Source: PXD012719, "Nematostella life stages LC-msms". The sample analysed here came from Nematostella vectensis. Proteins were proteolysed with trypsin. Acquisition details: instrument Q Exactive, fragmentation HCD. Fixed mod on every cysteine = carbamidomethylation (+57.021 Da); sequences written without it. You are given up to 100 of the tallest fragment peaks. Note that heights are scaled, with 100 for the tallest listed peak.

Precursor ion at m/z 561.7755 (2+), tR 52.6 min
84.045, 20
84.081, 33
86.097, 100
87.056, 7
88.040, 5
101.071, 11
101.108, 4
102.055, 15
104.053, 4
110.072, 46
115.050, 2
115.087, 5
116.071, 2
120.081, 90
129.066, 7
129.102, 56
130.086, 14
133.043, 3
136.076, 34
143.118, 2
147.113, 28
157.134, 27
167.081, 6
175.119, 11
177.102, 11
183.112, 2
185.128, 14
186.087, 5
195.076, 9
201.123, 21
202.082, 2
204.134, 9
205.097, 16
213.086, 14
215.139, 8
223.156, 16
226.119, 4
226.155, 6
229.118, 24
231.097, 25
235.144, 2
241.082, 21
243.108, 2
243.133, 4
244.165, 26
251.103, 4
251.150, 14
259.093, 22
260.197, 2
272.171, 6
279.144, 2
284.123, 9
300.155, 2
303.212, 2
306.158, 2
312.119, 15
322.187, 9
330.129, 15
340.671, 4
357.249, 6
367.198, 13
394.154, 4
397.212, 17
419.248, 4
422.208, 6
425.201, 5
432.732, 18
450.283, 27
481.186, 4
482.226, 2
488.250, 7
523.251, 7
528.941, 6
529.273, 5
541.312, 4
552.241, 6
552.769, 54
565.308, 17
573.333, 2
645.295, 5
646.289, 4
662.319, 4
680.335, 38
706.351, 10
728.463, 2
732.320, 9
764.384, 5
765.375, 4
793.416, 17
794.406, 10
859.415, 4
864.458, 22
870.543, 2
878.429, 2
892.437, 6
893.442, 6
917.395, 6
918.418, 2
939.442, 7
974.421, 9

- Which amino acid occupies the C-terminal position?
  Lysine (K).

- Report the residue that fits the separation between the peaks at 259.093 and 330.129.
  Here the gap is 71.036, a match for alanine (A) with its residue mass of 71.037.

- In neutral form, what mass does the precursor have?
  1121.536 Da, where the mass equals 2 times (m/z − 1.00728).

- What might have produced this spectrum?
  EEALDDFRK
Confidence in the match: 0.99
Could also be: none in contention

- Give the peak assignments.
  {"y1 +K": 147.11, "y2 +R": 303.21, "y3 +F": 450.28, "y4 +D": 565.31, "y5 +D": 680.34, "y5++": 340.67, "y6 +L": 793.42, "y6++": 397.21, "y7 +A": 864.46, "y7++": 432.73, "b2 +EE": 259.09, "b3 +A": 330.13, "y1-H2O": 129.10, "y1-NH3": 130.09, "y5-H2O": 662.32, "y8-H2O++": 488.25, "b2-H2O": 241.08, "b3-H2O": 312.12, "b4-H2O": 425.20, "a1": 102.06, "a2": 231.10, "prec-H2O++": 552.77, "internal AL-CO": 157.13, "internal AL": 185.13, "internal LD-CO": 201.12, "internal LD": 229.12, "internal ALD": 300.16, "imm. E-H2O": 84.05, "imm. K-NH3": 84.08, "imm. L/I": 86.10, "imm. D": 88.04, "imm. K": 101.11, "imm. F": 120.08}

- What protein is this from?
  RNA helicase (NEMVEDRAFT_v1g782, A7T8H9), residues 508 to 516 (other genes whose proteins hold it: 2).